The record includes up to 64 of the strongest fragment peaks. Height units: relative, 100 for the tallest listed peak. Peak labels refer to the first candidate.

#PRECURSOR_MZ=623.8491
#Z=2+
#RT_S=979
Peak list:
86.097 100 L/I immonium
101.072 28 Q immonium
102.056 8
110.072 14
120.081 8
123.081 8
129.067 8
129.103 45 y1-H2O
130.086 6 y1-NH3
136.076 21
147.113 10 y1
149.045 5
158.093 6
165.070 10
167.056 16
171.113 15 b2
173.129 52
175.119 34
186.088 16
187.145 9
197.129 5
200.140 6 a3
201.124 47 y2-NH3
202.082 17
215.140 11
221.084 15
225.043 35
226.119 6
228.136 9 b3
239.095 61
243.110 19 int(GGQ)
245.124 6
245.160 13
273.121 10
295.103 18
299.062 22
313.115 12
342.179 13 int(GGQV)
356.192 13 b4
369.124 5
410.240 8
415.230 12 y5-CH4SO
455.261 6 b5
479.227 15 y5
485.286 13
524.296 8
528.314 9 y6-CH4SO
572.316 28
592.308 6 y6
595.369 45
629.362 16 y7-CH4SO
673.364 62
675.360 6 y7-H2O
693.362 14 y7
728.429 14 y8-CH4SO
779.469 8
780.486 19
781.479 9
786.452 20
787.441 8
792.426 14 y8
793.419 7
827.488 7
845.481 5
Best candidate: IGGQVVTIGGM(+15.99)AK
Match probability: 99%
Mods: oxidation on M11
Elemental formula: C53H95N15O17S
Calculated mass: 1245.6751 Da
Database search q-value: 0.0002
Source protein: Arginine biosynthesis bifunctional protein ArgJ (argJ, A0A0K2GBD1)
Neutral mass: 1245.684 Da

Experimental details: The sample originates from Nitrospira moscoviensis. Recorded for this sample: strain: M-1; genome: NZ_CP011801.1; material: cells; medium: NOB mineral salts medium with nitrite; setting: membrane bioreactor, steady state; extract: membrane protein fraction (DDM solubilised). The digestion used trypsin. Acquisition was done on Q Exactive.